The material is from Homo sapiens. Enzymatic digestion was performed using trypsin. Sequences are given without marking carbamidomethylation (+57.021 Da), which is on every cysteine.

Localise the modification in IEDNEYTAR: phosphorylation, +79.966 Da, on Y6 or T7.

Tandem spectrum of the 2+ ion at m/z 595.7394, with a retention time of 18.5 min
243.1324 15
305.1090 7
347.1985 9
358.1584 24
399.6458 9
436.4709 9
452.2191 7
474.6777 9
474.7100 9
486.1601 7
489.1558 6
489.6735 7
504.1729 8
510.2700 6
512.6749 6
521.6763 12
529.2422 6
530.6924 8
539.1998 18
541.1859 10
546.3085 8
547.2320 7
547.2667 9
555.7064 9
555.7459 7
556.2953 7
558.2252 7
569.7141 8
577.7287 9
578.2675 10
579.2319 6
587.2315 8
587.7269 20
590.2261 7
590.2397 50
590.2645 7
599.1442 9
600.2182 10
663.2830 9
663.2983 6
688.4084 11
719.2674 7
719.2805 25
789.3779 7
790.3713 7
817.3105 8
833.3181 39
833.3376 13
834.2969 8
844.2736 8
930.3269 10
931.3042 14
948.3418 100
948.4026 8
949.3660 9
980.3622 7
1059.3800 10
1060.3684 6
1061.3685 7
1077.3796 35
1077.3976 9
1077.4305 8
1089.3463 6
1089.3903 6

Position of the modification: Y6. Written out: IEDNEY(ph)TAR. Ion evidence (y3 at 347.1985 and b6 at 844.2736) fits Y6, not T7.

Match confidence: high, 99%
Interpreted peaks: 347.1985 y3 +TAR, 590.2397 y4 +Y(ph), 719.2805 y5 +E, 833.3181 y6 +N, 948.3418 y7 +D, 474.6777 y7^2+, 1077.3796 y8 +E, 539.1998 y8^2+, 243.1324 b2 +IE, 358.1584 b3 +D, 844.2736 b6 +NEY(ph), 930.3269 y7-H2O, 931.3042 y7-NH3, 1059.3800 y8-H2O, 1060.3684 y8-NH3, 530.6924 y8-NH3^2+, 587.2315 precursor-NH3^2+, 1061.3685 y8-NH3 isotope